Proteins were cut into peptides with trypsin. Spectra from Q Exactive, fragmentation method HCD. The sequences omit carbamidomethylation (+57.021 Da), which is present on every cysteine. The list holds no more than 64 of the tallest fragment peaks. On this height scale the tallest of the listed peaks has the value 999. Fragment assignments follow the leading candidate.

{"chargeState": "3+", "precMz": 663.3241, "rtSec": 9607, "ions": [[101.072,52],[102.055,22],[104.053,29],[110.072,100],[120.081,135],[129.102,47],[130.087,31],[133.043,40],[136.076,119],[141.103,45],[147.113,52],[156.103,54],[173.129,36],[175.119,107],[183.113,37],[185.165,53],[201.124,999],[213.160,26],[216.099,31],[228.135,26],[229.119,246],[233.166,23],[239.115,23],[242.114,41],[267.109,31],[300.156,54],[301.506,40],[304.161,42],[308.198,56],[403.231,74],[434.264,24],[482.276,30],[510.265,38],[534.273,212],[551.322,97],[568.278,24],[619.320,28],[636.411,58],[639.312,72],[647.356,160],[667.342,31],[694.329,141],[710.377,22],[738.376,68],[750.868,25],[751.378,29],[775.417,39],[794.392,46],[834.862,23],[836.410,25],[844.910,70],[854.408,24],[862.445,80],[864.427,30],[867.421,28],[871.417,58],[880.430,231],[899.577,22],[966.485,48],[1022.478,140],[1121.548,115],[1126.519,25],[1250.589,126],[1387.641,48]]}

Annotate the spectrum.
175.119 y1
304.161 y2
403.231 y3
534.273 y4
647.356 y5
775.417 y6
862.445 y7
1022.478 y8
1121.548 y9
1250.589 y10
1387.641 y11
694.329 y11++
750.868 y12++
794.392 y13++
844.910 y14++
880.430 y15++
229.119 b2
300.156 b3
738.376 b7
867.421 b8
966.485 b9
1126.519 b10
871.417 y15-H2O++
201.124 a2
216.099 internal SQ
239.115 internal HE-CO
267.109 internal HE
101.072 Q immonium
102.055 E immonium
104.053 M immonium
110.072 H immonium
133.043 C(cam) immonium

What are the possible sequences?
DIATSLHEVCSQIMVER
Estimated probability: 0.99

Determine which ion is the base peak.
Identity of m/z 201.124: a2 - the first 2 residues (DI), charge 1+, minus CO.

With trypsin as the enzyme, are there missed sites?
No, none.

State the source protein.
Amyloid beta protein binding family B member 1 (APBB1, A0A8V0X653, Gallus gallus), residues 410 to 426.